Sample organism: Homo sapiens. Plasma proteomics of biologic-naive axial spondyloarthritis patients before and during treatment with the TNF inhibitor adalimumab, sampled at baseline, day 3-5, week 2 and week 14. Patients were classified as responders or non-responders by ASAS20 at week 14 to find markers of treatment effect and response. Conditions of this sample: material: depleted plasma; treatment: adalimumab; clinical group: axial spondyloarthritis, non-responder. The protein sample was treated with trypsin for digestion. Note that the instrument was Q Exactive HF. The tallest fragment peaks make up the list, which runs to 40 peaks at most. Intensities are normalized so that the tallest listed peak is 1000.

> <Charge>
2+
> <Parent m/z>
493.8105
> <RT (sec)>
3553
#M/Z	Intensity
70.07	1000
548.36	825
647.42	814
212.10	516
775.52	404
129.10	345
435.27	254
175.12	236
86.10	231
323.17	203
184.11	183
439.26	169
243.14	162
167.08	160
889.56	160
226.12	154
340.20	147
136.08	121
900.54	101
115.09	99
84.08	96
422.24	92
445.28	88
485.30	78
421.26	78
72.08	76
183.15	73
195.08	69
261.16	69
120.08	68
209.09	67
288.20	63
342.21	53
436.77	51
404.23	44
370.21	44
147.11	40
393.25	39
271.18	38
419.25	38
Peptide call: KNPIVFIR
Posterior probability: 0.90
Runners-up: KNPVIFIR (prob. 0.10)
The order of two neighbouring residues is in doubt.
Modified residues: none
Molecular formula: C47H79N13O10
Share of listed intensity explained: 58%
Cleavages seen: 5 of 7
Protein: Excitatory amino acid transporter 5 (SLC1A7, O00341)
Organism: Homo sapiens
Precursor neutral mass: 985.606 Da
Order taken from the database: K1-N2, I4-V5
Assignments for the leading candidate: {"y1+": 175.12, "y2+": 288.20, "y3+": 435.27, "y5+": 647.42, "b2+": 243.14, "b3+": 340.20, "y2-NH3+": 271.18, "b2-NH3+": 226.12, "b3-NH3+": 323.17, "precursor-NH3++": 485.30, "internal-NP-CO": 184.11, "internal-NP": 212.10, "internal-FI": 261.16, "immonium P": 70.07, "immonium V": 72.08, "immonium K-NH3": 84.08, "immonium L/I": 86.10, "immonium F": 120.08}